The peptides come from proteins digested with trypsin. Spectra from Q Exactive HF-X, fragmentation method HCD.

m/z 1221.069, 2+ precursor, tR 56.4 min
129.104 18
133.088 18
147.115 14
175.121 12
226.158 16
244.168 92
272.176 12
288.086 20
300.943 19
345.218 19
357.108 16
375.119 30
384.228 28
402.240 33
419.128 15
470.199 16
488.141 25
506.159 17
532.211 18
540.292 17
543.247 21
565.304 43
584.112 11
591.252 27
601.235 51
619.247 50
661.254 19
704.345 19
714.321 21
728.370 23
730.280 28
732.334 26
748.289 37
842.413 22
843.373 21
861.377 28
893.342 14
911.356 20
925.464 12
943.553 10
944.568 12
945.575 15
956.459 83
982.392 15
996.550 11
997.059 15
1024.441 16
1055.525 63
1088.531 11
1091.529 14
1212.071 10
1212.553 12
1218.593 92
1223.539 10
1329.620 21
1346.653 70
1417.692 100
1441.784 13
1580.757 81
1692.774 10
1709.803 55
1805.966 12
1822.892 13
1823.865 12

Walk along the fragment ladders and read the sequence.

The precursor is at m/z 1221.069, its charge is 2+, and its neutral mass is 2440.123 Da.

The y series goes from the C-terminus, and its starting value is water plus a proton (19.018):
y1 147.115: +128.097 = K
y2 244.168: +97.053 = P
y3 345.218: +101.050 = T
y4 402.240: +57.022 = G
y5 565.304: +163.064 = Y
y6 728.370: +163.066 = Y
y7 842.413: +114.043 = N
y8 956.459: +114.046 = N
y9 1055.525: +99.066 = V
y10 1218.593: +163.068 = Y
y11 1346.653: +128.060 = Q
y12 1417.692: +71.039 = A
y13 1580.757: +163.065 = Y
y14 1709.803: +129.046 = E
y15 1822.892: +113.089 = L/I
Subtract the last y ion from the whole peptide (MH+): 618.24 = an unread stretch

b series, N-terminal residue first, counted from a proton (1.007):
b? 619.247: +618.240 = an unread stretch
b? 732.334: +113.087 = L/I
b? 861.377: +129.043 = E
b? 1024.441: +163.064 = Y
b? 1223.539: +199.098 = a gap consistent with A + Q

Together the steps give [618.240 Da]LEYAQYVNNYYGTPK, with each open stretch written as its mass. Leu and Ile weigh the same, so both are written L.

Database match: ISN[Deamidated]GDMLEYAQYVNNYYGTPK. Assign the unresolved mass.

ISN[Deamidated]GDM weighs 618.232, for the gap of 618.240.
The peptide's calculated mass is 2440.089 Da.

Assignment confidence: probable
Peak labels:
- 1417.69: y(12)
- 244.17: y(2)
- 1218.59: y(10)
- 956.46: y(8)
- 1580.76: y(13)
- 1346.65: y(11)
- 1055.53: y(9)
- 1709.80: y(14)
- 601.24: b(6)-18
- 619.25: b(6)
- 565.30: y(5)
- 402.24: y(4)
- 375.12: internal-SN[Deamidated]GD
- 384.23: y(4)-18
- 861.38: b(8)
- 591.25: a(6)
- 732.33: b(7)
- 728.37: y(6)
- 842.41: y(7)
- 1329.62: y(11)-17
- 843.37: b(8)-18
- 714.32: b(7)-18
- 288.09: internal-N[Deamidated]GD
- 345.22: y(3)
- 129.10: y(1)-18
- 226.16: y(2)-18
- 1024.44: b(9)
- 419.13: internal-N[Deamidated]GDM
- 147.12: y(1)
- 1822.89: y(15)
- 1212.55: precursor-17^2+
- 1223.54: b(11)
- 1692.77: y(14)-17
- 1212.07: precursor-18^2+